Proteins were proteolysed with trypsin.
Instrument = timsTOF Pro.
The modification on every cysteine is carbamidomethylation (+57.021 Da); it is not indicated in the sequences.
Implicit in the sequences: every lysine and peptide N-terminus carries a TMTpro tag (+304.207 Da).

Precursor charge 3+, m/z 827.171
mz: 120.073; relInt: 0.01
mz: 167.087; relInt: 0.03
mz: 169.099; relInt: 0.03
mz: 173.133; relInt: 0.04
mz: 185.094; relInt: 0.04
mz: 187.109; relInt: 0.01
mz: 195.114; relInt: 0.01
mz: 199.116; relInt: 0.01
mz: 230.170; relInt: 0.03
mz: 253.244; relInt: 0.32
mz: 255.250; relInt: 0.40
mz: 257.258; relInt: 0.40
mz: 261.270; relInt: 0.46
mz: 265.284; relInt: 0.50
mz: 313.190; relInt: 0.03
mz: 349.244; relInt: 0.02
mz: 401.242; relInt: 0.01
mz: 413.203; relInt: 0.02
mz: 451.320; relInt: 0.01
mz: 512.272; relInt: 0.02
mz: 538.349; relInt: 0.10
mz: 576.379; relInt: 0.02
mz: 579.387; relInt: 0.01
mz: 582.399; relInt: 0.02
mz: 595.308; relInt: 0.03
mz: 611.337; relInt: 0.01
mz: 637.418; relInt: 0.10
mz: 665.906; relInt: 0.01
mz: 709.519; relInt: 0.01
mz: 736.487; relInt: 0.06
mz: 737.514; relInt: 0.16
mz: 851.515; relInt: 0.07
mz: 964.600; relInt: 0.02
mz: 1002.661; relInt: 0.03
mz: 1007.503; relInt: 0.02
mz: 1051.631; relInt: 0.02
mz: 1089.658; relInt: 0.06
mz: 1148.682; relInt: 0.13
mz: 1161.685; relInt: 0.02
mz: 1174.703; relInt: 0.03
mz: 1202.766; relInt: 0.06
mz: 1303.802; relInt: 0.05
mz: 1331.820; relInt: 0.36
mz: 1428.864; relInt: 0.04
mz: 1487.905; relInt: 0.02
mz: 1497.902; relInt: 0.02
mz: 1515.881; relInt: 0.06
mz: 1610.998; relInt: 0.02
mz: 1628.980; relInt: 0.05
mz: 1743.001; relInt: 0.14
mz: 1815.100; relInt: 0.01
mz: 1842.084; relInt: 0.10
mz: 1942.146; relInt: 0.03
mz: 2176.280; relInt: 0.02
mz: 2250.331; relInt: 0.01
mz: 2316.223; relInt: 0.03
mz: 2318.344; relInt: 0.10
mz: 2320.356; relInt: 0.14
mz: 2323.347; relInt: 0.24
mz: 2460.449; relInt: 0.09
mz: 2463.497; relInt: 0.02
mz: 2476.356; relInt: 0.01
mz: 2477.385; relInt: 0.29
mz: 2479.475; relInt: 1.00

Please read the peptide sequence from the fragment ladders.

Precursor m/z 827.171 at 3+ works out to 2478.491 Da neutral mass.

y-ion ladder, read starting at the C-terminus, from H2O plus a proton (19.018):
y1 451.320: +432.302 = K(+304.21)
y2 538.349: +87.029 = S
y3 637.418: +99.069 = V
y4 736.487: +99.069 = V
y5 851.515: +115.028 = D
y6 964.600: +113.085 = L/I
y7 1051.631: +87.031 = S
y8 1148.682: +97.051 = P
y(n) 1743.001: +594.319 = a gap of unknown composition
Going from the last y ion to the whole peptide (MH+): 736.50 = K(+304.21) with the terminal +304.21

b ladder (N-terminus first), start = proton (1.007):
b1 737.514: +736.507 = K(+304.21) with the terminal +304.21
b(n) 1002.661: +265.147 = a gap of unknown composition
b(n) 1202.766: +200.105 = maybe L/I + S, or T + V; order not shown
b(n) 1331.820: +129.054 = E
b(n) 1428.864: +97.044 = P
b(n) 1515.881: +87.017 = S
b(n) 1628.980: +113.099 = L/I
b(n) 1942.146: +313.166 = a gap of unknown composition
Gap from the last b ion to MH+ - H2O: 519.34 = maybe K(+304.21) + S; order not shown

What the steps support is K{265.147}{200.105}EPSLDVVSK; they leave the rest open. Read L as L or I.

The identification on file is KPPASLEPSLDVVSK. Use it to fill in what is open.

PPA weighs 265.143, for the gap of 265.147.
SL weighs 200.116, for the gap of 200.105.
Whole peptide: calculated 2478.488 Da, measured 2478.491.

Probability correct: 99%
Peak annotations: internal PSLD at 413.203, y1 at 451.320, internal PSLDV at 512.272, y2 at 538.349, internal PPASLE at 595.308, internal PSLDVV at 611.337, y3 at 637.418, a1 at 709.519, y4 at 736.487, b1 at 737.514, y5 at 851.515, y6 at 964.600, b4 at 1002.661, y7 at 1051.631, y8 at 1148.682, b6 at 1202.766, b7 at 1331.820, b8 at 1428.864, a9 at 1487.905, b9-H2O at 1497.902, b9 at 1515.881, b10 at 1628.980, y14 at 1743.001, b13 at 1942.146, prec at 2479.475